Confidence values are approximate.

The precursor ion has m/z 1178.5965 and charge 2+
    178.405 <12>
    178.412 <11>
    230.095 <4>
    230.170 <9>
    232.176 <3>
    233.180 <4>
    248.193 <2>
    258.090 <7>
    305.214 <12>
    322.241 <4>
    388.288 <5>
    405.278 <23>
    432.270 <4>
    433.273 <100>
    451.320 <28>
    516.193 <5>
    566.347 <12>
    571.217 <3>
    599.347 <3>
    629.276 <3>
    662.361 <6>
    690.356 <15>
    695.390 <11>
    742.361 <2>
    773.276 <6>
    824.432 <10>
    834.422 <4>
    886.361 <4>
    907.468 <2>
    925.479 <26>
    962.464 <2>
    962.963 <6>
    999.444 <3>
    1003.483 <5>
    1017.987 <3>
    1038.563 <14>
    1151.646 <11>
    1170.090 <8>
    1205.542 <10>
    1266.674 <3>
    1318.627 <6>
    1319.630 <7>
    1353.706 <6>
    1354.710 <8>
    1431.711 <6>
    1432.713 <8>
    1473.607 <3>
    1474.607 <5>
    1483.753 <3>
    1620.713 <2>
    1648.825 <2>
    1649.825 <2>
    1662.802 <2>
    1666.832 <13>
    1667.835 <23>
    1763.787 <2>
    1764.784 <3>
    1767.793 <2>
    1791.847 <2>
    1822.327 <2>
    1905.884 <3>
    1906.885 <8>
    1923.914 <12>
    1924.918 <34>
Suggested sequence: [+304.2071]-QPC[+57.0215]PSESDIITEEDK[+304.2071] 99%
Molecular formula: C87[13C]14H164N20[15N]4O37S
Theoretical neutral mass: 2355.1761 Da
Mass error: +1.0 ppm
Share of listed intensity explained: 74%
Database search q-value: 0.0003
Source protein: PC4 and SFRS1-interacting protein (PSIP1, O75475)
Location: 202-216
Precursor neutral mass: 2355.178 Da
Order not fixed by the main ion series: P2-C3, P4-E6
Peak identities: 230.10 (internal PC[+57.0215]-CO), 258.09 (internal PC[+57.0215]), 305.21 (whole tag), 405.28 (a1), 433.27 (b1), 451.32 (y1), 516.19 (internal PSESD), 566.35 (y2), 571.22 (internal PC[+57.0215]PSE), 629.28 (internal PSESDI), 662.36 (a3), 690.36 (b3), 695.39 (y3), 824.43 (y4), 907.47 (y5-H2O), 925.48 (y5), 962.46 (y14 2+), 1003.48 (b6), 1038.56 (y6), 1151.65 (y7), 1170.09 (precursor-NH3 2+), 1205.54 (b8), 1266.67 (y8), 1318.63 (b9), 1319.63 (b9 isotope), 1353.71 (y9), 1354.71 (y9 isotope), 1431.71 (b10), 1432.71 (b10 isotope), 1648.83 (y12-H2O), 1649.83 (y12-H2O isotope), 1666.83 (y12), 1667.84 (y12 isotope), 1905.88 (b14), 1906.89 (y14-NH3), 1923.91 (y14)

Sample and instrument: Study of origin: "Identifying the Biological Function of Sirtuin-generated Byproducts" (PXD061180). Derived from Homo sapiens. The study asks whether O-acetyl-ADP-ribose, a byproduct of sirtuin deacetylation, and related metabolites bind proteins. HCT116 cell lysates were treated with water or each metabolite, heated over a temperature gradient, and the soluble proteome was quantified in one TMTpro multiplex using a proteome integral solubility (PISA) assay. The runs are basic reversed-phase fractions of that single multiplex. Conditions of this sample: strain: HCT116; material: cell lysate; extract: soluble fraction after 48-58 °C heat gradient; multiplexed treatments: water control, O-acetyl-ADP-ribose, ADP-ribose, nicotinamide, NAD, AMP (1 mM each). The proteins were cleaved with trypsin. Tandem mass spectra were obtained on Orbitrap Fusion Lumos by means of HCD fragmentation.